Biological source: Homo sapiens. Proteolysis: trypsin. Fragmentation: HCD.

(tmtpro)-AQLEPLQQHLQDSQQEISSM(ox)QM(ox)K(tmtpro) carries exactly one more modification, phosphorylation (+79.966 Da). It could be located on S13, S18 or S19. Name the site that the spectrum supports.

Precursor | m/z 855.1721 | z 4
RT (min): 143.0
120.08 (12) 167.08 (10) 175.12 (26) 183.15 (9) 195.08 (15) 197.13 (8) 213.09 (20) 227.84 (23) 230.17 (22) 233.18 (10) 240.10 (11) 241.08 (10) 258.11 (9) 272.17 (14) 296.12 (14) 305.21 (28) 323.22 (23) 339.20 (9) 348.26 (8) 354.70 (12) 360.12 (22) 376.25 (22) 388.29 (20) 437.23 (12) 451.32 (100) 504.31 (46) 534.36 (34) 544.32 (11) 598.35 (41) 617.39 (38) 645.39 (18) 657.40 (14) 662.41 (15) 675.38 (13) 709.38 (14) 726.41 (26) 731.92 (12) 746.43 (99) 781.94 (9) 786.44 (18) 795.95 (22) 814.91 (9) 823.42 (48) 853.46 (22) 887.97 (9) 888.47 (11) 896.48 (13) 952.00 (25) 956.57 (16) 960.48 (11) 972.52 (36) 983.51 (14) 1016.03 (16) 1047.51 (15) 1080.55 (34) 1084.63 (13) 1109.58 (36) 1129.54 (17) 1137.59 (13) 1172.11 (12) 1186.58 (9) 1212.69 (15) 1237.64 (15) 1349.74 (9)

The site is S13: (tmtpro)-AQLEPLQQHLQDS(ph)QQEISSM(ox)QM(ox)K(tmtpro). Putting the modification on S13 matches y_6 at 1047.51 and b_16^2 at 1129.54; putting it on S18 does not. Checked against y_5 at 960.48, y_6 at 1047.51 and b_16^2 at 1129.54: S13 fits, no fit for S19.

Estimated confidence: 0.99
Explained peaks: y_1 at 451.32 | y_2 at 598.35 | y_3 at 726.41 | y_4^2 at 437.23 | y_5 at 960.48 | y_6 at 1047.51 | b_1 at 376.25 | b_2 at 504.31 | b_3 at 617.39 | b_4 at 746.43 | b_6 at 956.57 | b_7 at 1084.63 | b_8 at 1212.69 | b_9 at 1349.74 | b_9^2 at 675.38 | b_10^2 at 731.92 | b_11^2 at 795.95 | b_12^2 at 853.46 | b_16^2 at 1129.54 | y_2-CH4SO at 534.36 | y_3-CH4SO at 662.41 | y_3-NH3 at 709.38 | y_5-CH4SO at 896.48 | y_6-CH4SO at 983.51 | b_13-H3PO4^2 at 887.97 | b_14-H3PO4^2 at 952.00 | b_15-H3PO4^2 at 1016.03 | b_16-H3PO4^2 at 1080.55 | a_1 at 348.26 | internal QE-H2O at 240.10 | internal QE at 258.11 | internal PLQ at 339.20 | intact tag at 305.21 | b_13-H3PO4^2 M+1 at 888.47